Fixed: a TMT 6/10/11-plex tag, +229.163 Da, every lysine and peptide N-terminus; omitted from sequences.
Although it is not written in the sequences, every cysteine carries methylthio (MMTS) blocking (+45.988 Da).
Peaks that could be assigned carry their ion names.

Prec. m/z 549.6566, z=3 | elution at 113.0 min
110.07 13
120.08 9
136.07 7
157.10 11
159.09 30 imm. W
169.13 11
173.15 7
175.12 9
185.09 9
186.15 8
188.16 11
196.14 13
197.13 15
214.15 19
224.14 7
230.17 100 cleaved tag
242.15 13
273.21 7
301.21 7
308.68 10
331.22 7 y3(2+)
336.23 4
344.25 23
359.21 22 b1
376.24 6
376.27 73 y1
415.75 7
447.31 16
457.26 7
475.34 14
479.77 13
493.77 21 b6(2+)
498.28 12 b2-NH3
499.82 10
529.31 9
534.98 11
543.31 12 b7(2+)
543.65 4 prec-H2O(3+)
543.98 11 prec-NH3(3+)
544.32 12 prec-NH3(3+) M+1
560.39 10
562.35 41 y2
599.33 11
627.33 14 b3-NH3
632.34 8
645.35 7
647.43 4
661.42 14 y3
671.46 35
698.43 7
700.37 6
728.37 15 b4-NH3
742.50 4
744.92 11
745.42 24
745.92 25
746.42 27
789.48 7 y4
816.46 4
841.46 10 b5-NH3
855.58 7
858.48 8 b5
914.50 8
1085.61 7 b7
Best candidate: ERETLQVWK (very high, 99%)
Modified residues: only the fixed ones
Calculated mass: 1645.9557 Da
Cleavages seen: 5 of 8
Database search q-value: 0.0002
Measured neutral mass: 1645.948 Da
Stretches of unproven order: R2-L5

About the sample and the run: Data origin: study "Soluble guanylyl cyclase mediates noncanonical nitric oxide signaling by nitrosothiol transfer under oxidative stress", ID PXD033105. Species listed for the study: Mus musculus and Rattus norvegicus. Proteins were subjected to digestion with trypsin. MS instrument: Q Exactive HF.